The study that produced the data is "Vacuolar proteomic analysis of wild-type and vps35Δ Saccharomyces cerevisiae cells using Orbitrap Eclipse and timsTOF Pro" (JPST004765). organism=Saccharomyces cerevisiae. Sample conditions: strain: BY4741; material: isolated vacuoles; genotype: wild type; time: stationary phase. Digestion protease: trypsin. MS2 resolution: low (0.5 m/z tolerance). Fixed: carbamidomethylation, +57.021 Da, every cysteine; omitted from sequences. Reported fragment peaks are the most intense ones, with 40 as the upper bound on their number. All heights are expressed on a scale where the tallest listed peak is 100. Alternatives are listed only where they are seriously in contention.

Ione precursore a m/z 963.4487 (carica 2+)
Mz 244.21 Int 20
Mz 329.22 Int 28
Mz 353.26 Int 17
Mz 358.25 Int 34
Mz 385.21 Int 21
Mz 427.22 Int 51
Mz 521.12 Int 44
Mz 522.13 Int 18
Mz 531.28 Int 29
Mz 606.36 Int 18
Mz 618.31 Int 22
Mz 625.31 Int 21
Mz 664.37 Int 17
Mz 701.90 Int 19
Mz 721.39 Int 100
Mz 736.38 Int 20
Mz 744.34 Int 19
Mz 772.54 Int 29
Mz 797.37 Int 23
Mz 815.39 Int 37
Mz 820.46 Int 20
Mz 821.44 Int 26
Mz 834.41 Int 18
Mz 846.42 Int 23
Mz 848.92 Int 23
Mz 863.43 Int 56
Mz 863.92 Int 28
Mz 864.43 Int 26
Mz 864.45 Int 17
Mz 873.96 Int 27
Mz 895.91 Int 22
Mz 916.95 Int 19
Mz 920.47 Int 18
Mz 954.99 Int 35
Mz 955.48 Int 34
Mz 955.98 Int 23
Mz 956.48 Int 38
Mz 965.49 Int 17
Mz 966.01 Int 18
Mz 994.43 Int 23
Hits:
1. SLQDSSSQCIVDFTNPK, near certain
Monoisotopic mass: 1924.8837 Da
Mass error: -0.4 ppm
Share of listed intensity explained: 38%
From protein: Nucleoporin POM152 (POM152, P39685)
Residues: 1208-1224
Taxon: Saccharomyces cerevisiae
Observed mass: 1924.883 Da
Order not fixed by the main ion series: S1-L2, D4-S5, S7-I10, F13-T14, P16-K17
Interpreted peaks:
  244.21 y2+
  358.25 y3+
  606.36 y5+
  721.39 y6+
  820.46 y7+
  863.43 y15++
  329.22 b3+
  531.28 b5+
  618.31 b6+
  427.22 b4-NH3+
  815.39 b8-H2O+